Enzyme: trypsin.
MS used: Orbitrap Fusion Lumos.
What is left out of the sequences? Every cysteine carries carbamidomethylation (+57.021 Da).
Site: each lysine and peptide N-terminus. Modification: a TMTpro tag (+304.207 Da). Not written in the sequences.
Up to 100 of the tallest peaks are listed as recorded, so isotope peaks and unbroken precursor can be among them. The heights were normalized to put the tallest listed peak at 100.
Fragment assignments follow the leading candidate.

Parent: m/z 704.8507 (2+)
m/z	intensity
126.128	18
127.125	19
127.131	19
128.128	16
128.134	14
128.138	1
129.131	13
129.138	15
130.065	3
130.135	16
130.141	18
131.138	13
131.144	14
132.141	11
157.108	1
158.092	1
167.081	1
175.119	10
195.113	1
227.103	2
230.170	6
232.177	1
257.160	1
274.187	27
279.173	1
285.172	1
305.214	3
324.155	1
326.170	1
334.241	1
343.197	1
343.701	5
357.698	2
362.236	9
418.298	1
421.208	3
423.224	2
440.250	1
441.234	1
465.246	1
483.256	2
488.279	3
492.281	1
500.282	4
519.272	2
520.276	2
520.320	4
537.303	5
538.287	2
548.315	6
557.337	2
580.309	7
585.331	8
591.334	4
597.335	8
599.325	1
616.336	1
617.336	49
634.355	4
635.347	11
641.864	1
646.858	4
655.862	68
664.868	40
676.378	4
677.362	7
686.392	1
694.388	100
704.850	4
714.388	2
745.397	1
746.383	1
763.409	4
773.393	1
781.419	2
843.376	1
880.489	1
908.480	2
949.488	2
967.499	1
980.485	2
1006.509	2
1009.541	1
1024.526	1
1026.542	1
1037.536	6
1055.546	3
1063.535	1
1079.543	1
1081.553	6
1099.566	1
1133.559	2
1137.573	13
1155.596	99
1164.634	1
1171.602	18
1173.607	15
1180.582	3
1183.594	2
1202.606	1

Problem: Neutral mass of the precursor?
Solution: With 1.00728 as the proton mass, (m/z − 1.00728) × 2 = 1407.687 Da.

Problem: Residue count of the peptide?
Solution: It contains 9 residues.

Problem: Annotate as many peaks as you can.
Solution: 175.119 y_1, 274.187 y_2, 500.282 y_4, 597.335 y_5, 694.388 y_6, 362.236 b_1, 548.315 b_2, 157.108 y_1-H2O, 158.092 y_1-NH3, 257.160 y_2-NH3, 483.256 y_4-NH3, 580.309 y_5-NH3, 676.378 y_6-H2O, 677.362 y_6-NH3, 763.409 y_7-H3PO4, 843.376 y_7-H2O, 949.488 y_8-H3PO4, 617.336 b_3-H3PO4, 714.388 b_4-H3PO4, 1037.536 b_7-H3PO4, 334.241 a_1, 520.320 a_2, 655.862 parent-H3PO4^2+, 704.850 parent^2+, 195.113 internal PP, 227.103 internal PE, 324.155 internal PPE, 326.170 internal PEV, 421.208 internal PPPE, 423.224 internal PPEV, 520.276 internal PPPEV, 305.214 intact tag, 126.128 tag reporter, 127.125 tag reporter, 127.131 tag reporter, 128.128 tag reporter, 128.134 tag reporter, 128.138 tag reporter, 129.131 tag reporter, 129.138 tag reporter, 130.135 tag reporter, 130.141 tag reporter, 131.138 tag reporter, 131.144 tag reporter, 132.141 tag reporter

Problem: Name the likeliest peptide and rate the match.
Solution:
1) GWS[Phospho]PPPEVR | 0.99

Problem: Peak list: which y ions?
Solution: y1, y2, y4, y5 and y6.

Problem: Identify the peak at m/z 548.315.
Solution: The ion at m/z 548.315 is b_2, corresponding to the first 2 residues (GW), charge 1+.

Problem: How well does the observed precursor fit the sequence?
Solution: Calculated m/z 704.8509 implies an error of -0.3 ppm.

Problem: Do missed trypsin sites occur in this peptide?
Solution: Zero.